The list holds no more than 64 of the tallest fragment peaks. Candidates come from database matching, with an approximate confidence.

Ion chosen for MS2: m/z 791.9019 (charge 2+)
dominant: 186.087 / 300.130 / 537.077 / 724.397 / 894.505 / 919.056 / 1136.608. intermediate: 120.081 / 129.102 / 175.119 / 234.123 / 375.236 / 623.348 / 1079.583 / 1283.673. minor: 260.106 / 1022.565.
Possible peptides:
1) ANNFGGQGLTTFTVR (secure)
PTMs: none | Formula: C69H107N21O22 | Precursor mass error: -0.4 ppm | Intensity explained: 67% | Protein match: Metal-pseudopaline receptor CntO (PP_3155, Q88I46) | Location: 105-119 | Organism: Pseudomonas putida | Precursor neutral mass: 1581.789 Da | Order not shown by the fragments: A1-N2, G8-L9, T11-F12, T13-V14
Peak labels: 120.08 immonium F | 175.12 y1 | 186.09 b2 | 300.13 b3 | 375.24 y3 | 623.35 y5 | 724.40 y6 | 894.51 y8 | 1022.57 y9 | 1079.58 y10 | 1136.61 y11 | 1283.67 y12

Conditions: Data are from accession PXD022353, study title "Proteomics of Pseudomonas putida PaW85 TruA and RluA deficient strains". Sample organism: Pseudomonas putida KT2440. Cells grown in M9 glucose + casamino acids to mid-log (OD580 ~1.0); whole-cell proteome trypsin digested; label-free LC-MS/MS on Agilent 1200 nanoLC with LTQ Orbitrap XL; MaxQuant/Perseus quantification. The sample: strain: PaW85 (KT2440 isogenic); material: whole cells; genotype: truA deletion; medium: M9 glucose + casamino acids; time: mid-log phase. Digestion protease: trypsin. MS used: LTQ Orbitrap XL.